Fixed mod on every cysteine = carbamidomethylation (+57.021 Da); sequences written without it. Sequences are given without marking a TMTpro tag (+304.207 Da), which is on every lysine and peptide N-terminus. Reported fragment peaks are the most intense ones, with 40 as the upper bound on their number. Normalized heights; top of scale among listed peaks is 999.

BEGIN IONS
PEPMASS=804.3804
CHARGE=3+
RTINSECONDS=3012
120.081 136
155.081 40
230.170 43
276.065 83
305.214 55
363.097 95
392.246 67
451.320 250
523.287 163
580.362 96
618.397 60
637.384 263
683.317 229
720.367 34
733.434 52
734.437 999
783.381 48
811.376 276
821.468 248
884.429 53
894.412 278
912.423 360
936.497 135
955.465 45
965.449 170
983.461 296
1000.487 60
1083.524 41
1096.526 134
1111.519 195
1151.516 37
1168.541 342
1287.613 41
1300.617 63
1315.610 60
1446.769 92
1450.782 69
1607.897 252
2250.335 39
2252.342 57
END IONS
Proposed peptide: SMCQTAQGFCDSPGEK
Posterior probability: 99%
Chemical formula: C87[13C]14H161N23[15N]4O34S3
Monoisotopic mass: 2410.1212 Da
Intensity explained: 87%
Backbone bonds with an ion: 15 of 15
Taxon: Rattus norvegicus
Neutral mass: 2410.119 Da
Order not shown by the fragments: none
Labelled peaks:
451.320	y1
580.362	y2
637.384	y3
734.437	y4
821.468	y5
936.497	y6
1096.526	y7
1300.617	y9
392.246	b1
523.287	b2
683.317	b3
811.376	b4
912.423	b5
983.461	b6
1111.519	b7
1168.541	b8
1315.610	b9
894.412	b5-H2O
965.449	b6-H2O
1151.516	b8-NH3
783.381	a4
884.429	a5
955.465	a6
1083.524	a7
1287.613	a9
155.081	int(PG)
276.065	int(CD)
363.097	int(CDS)
120.081	immonium F
305.214	whole tag

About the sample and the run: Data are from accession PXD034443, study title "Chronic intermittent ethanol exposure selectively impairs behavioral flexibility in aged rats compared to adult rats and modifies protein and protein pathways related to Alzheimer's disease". The sample was obtained from Rattus norvegicus. Experimental condition: material: hippocampus; time: aged (70 weeks old at start); tmt mix: ethanol gavage and water gavage rats; fraction: 22. Proteins were proteolysed with trypsin. The peptides were measured on Q Exactive HF.